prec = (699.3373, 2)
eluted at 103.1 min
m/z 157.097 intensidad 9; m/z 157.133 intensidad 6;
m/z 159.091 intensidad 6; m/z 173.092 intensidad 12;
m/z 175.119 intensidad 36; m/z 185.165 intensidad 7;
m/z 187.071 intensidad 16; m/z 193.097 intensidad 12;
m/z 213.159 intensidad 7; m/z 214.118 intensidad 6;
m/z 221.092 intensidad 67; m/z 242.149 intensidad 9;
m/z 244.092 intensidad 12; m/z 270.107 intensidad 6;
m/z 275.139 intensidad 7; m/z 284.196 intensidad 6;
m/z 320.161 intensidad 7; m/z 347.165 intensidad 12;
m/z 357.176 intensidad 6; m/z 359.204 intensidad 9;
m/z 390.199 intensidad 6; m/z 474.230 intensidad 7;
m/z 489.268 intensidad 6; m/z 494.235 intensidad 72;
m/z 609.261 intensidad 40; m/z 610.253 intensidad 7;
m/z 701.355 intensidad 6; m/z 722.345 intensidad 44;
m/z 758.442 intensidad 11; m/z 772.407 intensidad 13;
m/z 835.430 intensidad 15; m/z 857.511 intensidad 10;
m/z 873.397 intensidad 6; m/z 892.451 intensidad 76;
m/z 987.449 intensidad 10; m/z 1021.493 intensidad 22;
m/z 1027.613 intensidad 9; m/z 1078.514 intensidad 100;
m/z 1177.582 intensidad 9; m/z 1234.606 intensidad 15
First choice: YGVGEGLIDFGDR (confidence 0.99)
Modified residues: none
Theoretical neutral mass: 1396.6623 Da
Precursor error: -1.6 ppm
Matched intensity: 79%
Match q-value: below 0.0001
Protein match: Putative glutamate--cysteine ligase 2 (SPO2209, Q5LRC0)
Protein positions: 297-309
Species: Ruegeria pomeroyi
Observed mass: 1396.660 Da
Residues whose order the peaks leave open: G11-D12
Peak identities: GV internal (157.097), y1 (175.119), GE internal (187.071), a2 (193.097), GVG internal (214.118), b2 (221.092), GEG internal (244.092), GLI internal (284.196), b3 (320.161), y3 (347.165), GEGL internal (357.176), LIDF internal (489.268), y4 (494.235), y5 (609.261), y6 (722.345), y7 (835.430), y8 (892.451), y9 (1021.493), y10 (1078.514), y11 (1177.582), y12 (1234.606)

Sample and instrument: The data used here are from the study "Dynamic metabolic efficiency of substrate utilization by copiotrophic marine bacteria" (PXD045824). Species listed for the study: Alteromonas macleodii and Ruegeria pomeroyi DSS-3. The sample: strain: DSS-3; material: cells; medium: acetate. Protein digestion was performed with trypsin. Tandem mass spectra were obtained on Orbitrap Fusion.